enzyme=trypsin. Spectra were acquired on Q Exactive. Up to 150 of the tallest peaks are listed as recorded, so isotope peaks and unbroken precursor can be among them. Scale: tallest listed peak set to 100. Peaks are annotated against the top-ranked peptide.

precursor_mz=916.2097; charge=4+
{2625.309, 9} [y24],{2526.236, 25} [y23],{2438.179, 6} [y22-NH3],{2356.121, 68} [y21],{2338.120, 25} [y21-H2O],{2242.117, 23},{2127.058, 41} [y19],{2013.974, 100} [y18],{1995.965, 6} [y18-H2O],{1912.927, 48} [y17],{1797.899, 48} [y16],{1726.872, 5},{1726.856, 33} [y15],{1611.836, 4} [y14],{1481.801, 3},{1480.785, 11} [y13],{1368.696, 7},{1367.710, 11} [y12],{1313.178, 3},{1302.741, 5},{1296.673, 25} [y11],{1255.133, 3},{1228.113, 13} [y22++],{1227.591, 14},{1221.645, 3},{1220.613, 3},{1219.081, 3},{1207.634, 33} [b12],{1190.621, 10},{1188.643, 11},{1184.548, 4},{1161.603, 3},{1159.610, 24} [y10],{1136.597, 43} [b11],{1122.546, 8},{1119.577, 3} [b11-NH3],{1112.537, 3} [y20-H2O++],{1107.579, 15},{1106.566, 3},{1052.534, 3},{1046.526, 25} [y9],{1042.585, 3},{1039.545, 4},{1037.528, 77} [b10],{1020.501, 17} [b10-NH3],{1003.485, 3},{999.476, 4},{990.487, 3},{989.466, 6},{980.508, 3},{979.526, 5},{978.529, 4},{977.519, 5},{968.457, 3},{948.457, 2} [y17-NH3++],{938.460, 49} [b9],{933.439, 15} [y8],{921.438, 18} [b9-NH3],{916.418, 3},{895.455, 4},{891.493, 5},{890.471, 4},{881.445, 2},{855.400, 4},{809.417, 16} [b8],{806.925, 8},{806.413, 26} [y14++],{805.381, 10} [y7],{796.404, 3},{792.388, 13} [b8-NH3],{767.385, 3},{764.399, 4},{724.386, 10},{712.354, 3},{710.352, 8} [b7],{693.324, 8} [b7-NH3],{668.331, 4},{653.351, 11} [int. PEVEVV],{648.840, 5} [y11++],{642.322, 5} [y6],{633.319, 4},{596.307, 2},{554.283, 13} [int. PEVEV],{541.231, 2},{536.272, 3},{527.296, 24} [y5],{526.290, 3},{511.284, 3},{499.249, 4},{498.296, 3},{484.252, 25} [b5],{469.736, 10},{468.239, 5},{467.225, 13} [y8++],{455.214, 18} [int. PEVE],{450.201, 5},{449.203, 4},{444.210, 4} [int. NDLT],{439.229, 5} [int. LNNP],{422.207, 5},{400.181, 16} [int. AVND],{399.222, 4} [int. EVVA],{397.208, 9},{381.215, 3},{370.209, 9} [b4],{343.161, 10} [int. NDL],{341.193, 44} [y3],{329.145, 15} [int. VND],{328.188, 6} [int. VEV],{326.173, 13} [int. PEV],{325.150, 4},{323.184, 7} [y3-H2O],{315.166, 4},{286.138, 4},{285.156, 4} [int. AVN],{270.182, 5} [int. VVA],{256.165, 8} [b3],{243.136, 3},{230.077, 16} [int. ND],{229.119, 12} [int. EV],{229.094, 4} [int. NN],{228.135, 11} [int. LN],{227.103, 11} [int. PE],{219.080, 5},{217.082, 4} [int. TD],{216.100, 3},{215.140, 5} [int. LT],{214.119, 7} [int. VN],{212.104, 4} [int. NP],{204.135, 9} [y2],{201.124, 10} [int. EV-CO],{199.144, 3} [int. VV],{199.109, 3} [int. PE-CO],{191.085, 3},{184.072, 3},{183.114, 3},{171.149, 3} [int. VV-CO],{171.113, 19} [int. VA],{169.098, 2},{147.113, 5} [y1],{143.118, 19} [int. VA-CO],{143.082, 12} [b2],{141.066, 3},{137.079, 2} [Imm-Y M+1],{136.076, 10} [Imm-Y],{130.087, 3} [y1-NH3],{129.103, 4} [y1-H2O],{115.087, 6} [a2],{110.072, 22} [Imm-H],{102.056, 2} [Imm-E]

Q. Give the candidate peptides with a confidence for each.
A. {"AALNNPEVEVVAVNDLTDAN[+0.9840]MLAHLLQYDSVHGK": 0.98}

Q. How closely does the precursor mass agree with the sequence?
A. The calculated m/z comes out at 916.2096, for an error of +0.1 ppm.

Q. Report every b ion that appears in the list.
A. b2, b3, b4, b5, b7, b8, b9, b10, b11 and b12.

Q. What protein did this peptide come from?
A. Glyceraldehyde-3-phosphate dehydrogenase 1 (gapA, P09124), residues 20 to 53.

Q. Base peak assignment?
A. The peak at m/z 2013.974 comes from y18, that is, the last 18 residues (TDANMLAHLLQYDSVHGK), charge 1+.